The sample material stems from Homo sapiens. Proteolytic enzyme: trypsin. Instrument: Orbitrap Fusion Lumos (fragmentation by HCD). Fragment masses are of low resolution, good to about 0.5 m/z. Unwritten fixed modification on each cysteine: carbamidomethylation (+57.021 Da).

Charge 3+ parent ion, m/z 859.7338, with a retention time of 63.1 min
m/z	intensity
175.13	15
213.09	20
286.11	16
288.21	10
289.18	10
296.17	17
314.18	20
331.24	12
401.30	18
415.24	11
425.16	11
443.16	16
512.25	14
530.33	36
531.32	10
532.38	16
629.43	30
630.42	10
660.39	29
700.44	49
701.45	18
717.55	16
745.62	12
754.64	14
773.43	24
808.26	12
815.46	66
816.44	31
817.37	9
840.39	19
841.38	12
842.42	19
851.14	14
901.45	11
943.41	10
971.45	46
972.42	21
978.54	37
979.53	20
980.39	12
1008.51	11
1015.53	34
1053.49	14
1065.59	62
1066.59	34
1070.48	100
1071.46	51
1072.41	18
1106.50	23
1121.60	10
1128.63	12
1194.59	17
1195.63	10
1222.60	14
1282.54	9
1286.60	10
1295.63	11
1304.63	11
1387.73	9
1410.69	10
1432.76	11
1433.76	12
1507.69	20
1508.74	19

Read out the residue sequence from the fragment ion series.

The uncharged mass of the precursor at m/z 859.7338 (3+) is 2576.180 Da.

y ladder from the C-terminus, baseline water + proton = 19.018:
y1 175.13: +156.11 = R
y2 288.21: +113.08 = L/I
y3 401.30: +113.09 = L/I
y4 530.33: +129.03 = E
y5 629.43: +99.10 = V
y6 700.44: +71.01 = A
y7 815.46: +115.02 = D
y8 978.54: +163.08 = Y
y9 1065.59: +87.05 = S
y10 1194.59: +129.00 = E
y11 1295.63: +101.04 = T
y12 1410.69: +115.06 = D
y13 1507.69: +97.00 = P
What remains between the final y ion and the whole peptide (MH+)? 1069.50 = an unread stretch

b ladder from the N-terminus, baseline proton = 1.007:
b? 286.11: +285.10 = a gap, perhaps E + R, or V + W
b? 840.39: +554.28 = an unread stretch
b? 971.45: +131.06 = M
b? 1070.48: +99.03 = V
b? 1282.54: +212.06 = a gap, perhaps D + P, or L/I + V

These steps get as far as (285.10 Da)(554.28 Da)MVPDTESYDAVELLR, leaving the gaps open. Any L could be I.

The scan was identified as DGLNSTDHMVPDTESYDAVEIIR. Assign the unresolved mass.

The gap of 285.10 is DGL, calculated 285.132.
The gap of 554.28 is NSTDH, calculated 554.208.
Total: 2576.170 Da calculated, 2576.180 Da from the precursor.

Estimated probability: 99%
Annotated peaks:
1070.48	b10
815.46	y7
1065.59	y9
1071.46	b10 M+1
700.44	y6
971.45	b9
978.54	y8
530.33	y4
1015.53	b19-H2O 2+
1066.59	y9 M+1
816.44	y7 M+1
629.43	y5
972.42	b9 M+1
1507.69	y13
979.53	y8 M+1
1508.74	y13 M+1
840.39	b8
701.45	y6 M+1
401.30	y3
1194.59	y10
286.11	b3
175.13	y1
1053.49	b10-NH3
754.64	y13 2+
1222.60	y22-H2O 2+
512.25	y4-H2O
841.38	b8 M+1
1295.63	y11
630.42	y5 M+1
288.21	y2
531.32	y4 M+1
943.41	a9
1195.63	y10 M+1
1410.69	y12
1282.54	b12